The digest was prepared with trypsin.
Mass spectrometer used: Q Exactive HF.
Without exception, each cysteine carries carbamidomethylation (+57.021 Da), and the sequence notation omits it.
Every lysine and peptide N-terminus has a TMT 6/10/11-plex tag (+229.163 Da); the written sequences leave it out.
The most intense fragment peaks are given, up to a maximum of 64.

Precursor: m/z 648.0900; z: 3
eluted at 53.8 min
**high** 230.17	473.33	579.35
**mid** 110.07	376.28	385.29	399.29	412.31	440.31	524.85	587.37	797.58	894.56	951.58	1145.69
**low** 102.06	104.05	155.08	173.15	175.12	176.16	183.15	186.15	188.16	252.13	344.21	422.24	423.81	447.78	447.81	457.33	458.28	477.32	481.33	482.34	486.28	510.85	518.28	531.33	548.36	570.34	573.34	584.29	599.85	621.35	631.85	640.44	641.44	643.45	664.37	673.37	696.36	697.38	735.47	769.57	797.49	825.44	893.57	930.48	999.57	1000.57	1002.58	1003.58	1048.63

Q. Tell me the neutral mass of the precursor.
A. In daltons, 1941.248, from (m/z − 1.00728) × 3.

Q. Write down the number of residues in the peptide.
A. Number of residues: 12.

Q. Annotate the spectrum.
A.
230.17 tag ion
473.33 y2
399.29 b3(2+)
376.28 y1
524.85 b6(2+)
587.37 y3
894.56 y6
1145.69 y9
440.31 b2
951.58 y7
412.31 a2
573.34 y9(2+)
447.78 y6(2+)
447.81 b4(2+)
1048.63 y8
252.13 int PPG
769.57 a3
735.47 b10(2+)
422.24 int PPIN
570.34 y3-NH3

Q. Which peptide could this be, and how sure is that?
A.
* PIKPPGPPINPK, confident, 99%

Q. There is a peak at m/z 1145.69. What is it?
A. The peak at m/z 1145.69 is assigned to y9, which represents the last 9 residues (PPGPPINPK), charge 1+.

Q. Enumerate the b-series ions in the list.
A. b2, b3, b4, b6 and b10.

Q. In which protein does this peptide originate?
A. Titin (Ttn, A2ASS6), residues 19589 to 19600.